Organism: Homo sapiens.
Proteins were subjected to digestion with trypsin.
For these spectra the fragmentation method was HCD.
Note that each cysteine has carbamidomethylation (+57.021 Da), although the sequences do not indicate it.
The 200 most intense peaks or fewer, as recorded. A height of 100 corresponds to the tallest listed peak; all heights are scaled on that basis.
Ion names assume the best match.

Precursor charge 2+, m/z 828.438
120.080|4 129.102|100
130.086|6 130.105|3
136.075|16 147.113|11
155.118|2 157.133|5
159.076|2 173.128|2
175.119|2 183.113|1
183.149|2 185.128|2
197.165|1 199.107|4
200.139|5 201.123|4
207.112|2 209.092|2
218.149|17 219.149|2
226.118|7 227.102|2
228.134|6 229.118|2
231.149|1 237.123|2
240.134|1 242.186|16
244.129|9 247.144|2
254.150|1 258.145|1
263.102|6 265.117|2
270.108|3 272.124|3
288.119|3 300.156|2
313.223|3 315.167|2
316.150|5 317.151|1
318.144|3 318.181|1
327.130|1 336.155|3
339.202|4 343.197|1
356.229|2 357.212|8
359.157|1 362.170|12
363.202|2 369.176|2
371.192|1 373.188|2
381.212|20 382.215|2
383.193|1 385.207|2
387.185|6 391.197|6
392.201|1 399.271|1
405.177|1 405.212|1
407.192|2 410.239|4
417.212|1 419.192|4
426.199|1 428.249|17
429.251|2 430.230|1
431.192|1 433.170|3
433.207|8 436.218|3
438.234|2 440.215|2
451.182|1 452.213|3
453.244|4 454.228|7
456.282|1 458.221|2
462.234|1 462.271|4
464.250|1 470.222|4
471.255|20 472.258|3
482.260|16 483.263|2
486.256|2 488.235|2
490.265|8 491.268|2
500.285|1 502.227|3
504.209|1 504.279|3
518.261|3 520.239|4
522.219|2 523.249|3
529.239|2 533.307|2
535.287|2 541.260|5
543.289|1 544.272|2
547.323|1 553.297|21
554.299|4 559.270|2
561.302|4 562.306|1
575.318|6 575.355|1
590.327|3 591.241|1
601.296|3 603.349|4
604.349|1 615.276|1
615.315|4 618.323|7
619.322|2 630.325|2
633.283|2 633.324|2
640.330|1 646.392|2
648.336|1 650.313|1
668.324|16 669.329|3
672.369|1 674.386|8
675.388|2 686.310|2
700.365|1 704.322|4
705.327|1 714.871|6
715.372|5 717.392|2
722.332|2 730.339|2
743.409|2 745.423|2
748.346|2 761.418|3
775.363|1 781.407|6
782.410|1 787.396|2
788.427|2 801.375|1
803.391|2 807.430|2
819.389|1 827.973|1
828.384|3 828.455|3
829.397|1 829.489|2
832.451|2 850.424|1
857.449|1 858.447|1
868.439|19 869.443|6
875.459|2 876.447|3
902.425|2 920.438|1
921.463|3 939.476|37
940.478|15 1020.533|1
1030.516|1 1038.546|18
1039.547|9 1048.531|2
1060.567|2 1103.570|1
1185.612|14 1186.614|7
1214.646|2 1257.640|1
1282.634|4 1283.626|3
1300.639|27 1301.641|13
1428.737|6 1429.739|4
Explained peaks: 120.080: F immonium; 129.102: y1-18; 130.086: y1-17; 130.105: y1-18+i; 136.075: Y immonium; 147.113: y1; 159.076: int. AS; 200.139: a2; 201.123: y2-17; 218.149: y2; 219.149: int. FV-28; 228.134: b2; 229.118: int. ID; 237.123: int. TY-28; 240.134: int. VAS-18; 242.186: int. LK; 244.129: int. KD; 247.144: int. FV; 258.145: int. VAS; 263.102: int. DF; 265.117: int. TY; 270.108: int. DAT-18; 288.119: int. DAT; 300.156: int. IDA; 316.150: int. SID; 317.151: int. SID+i; 318.144: int. ATY-18; 318.181: int. FVA; 336.155: int. ATY; 339.202: b3-17; 356.229: b3; 357.212: int. LKD; 362.170: int. DFV; 363.202: y3-18; 381.212: y3; 382.215: y3+i; 387.185: int. ASID; 391.197: int. KDF; 392.201: int. KDF+i; 405.212: int. FVAS; 407.192: int. ATYA; 433.207: int. DFVA; 438.234: b8(2+); 451.182: int. DATY; 453.244: b4-18; 454.228: b4-17; 464.250: y4-18; 471.255: b4; 472.258: b4+i; 482.260: y4; 483.263: y4+i; 490.265: int. KDFV; 491.268: int. KDFV+i; 504.279: int. LKDF; 535.287: y5-18; 543.289: b10-18(2+); 553.297: y5; 554.299: y5+i; 590.327: a5; 601.296: b5-17; 618.323: b5; 619.322: b5+i; 650.313: y6-18; 668.324: y6; 669.329: y6+i; 700.365: b6-17; 714.871: y13(2+); 715.372: y13(2+)+i; 717.392: b6; 781.407: y7; 782.410: y7+i; 788.427: b7; 850.424: y8-18; 857.449: b8-18; 858.447: b8-18+i; 868.439: y8; 869.443: y8+i; 875.459: b8; 921.463: y9-18; 939.476: y9; 940.478: y9+i; 1020.533: y10-18; 1038.546: y10; 1039.547: y10+i; 1103.570: b10; 1185.612: y11; 1186.614: y11+i; 1257.640: b12-18; 1282.634: y12-18; 1283.626: y12-18+i; 1300.639: y12; 1301.641: y12+i; 1428.737: y13; 1429.739: y13+i
Best hit: [Carbamyl]-ALKDFVASIDATYAK
How sure: high
Modifications: carbamylation on the N-terminus | Molecular formula: C75H118N18O24 | Theoretical neutral mass: 1654.8566 Da | Explained intensity: 73% | Backbone bonds with an ion: 13 of 14 | From protein: DNA replication licensing factor MCM3 (MCM3, P25205) | Protein positions: 79-93 | Organism: Homo sapiens | Measured neutral mass: 1654.861 Da